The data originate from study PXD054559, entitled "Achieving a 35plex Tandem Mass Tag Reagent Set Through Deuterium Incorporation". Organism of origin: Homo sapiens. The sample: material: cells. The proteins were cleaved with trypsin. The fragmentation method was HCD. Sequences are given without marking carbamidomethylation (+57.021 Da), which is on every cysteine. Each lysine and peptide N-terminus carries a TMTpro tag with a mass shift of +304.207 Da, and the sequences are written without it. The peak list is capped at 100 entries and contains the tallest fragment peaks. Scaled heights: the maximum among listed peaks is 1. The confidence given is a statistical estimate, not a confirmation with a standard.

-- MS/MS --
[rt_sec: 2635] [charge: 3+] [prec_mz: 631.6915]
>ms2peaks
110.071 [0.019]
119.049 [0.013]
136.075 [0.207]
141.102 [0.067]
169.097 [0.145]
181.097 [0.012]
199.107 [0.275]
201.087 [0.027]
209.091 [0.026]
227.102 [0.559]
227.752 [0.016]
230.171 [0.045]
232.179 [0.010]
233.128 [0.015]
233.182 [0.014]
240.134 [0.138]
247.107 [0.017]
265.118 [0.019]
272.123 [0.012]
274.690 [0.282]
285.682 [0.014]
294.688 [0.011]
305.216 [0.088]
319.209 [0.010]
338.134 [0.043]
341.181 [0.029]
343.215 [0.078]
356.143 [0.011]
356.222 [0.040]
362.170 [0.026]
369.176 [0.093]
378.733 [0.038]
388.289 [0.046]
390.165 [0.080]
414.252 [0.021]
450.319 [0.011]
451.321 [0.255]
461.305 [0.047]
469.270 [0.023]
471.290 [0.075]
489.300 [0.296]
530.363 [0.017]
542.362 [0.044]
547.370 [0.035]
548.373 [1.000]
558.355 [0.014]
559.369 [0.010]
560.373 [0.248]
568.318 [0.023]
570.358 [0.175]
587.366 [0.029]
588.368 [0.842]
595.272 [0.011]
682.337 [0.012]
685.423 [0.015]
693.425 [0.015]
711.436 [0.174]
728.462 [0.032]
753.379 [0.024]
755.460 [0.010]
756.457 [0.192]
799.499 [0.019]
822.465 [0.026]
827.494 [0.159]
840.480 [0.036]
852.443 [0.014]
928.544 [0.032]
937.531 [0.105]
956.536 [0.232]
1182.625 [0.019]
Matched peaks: 451.321 -> y1 | 548.373 -> y2 | 274.690 -> y2^2+ | 711.436 -> y3 | 356.222 -> y3^2+ | 840.480 -> y4 | 937.531 -> y5 | 469.270 -> y5^2+ | 489.300 -> b2 | 588.368 -> b3 | 685.423 -> b4 | 756.457 -> b5 | 827.494 -> b6 | 956.536 -> b7 | 1182.625 -> b9 | 530.363 -> y2-H2O | 693.425 -> y3-H2O | 822.465 -> y4-H2O | 471.290 -> b2-H2O | 570.358 -> b3-H2O | 461.305 -> a2 | 560.373 -> a3 | 728.462 -> a5 | 799.499 -> a6 | 928.544 -> a7 | 141.102 -> int PA-CO | 169.097 -> int PA | 199.107 -> int EP-CO | 201.087 -> int AE | 209.091 -> int EP-H2O | 227.102 -> int EP | 240.134 -> int PAA | 272.123 -> int AAE | 338.134 -> int EPE-H2O | 356.143 -> int EPE | 369.176 -> int PAAE | 390.165 -> int PEY | 595.272 -> int PAAEPE | 136.075 -> immonium Y | 305.216 -> whole tag
Ranked matches:
- PSVPAAEPEYPK, 0.99
Mods: only the fixed ones | Calculated mass: 1892.0541 Da | Precursor mass error: -0.7 ppm | Intensity explained: 90% | Bonds covered: 10 of 11 | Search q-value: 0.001 | Protein match: Adenylate kinase 2, mitochondrial (AK2, P54819) | Neutral mass: 1892.053 Da | Cleavage: one end was not made by the enzyme | Order not fixed by the main ion series: P1-S2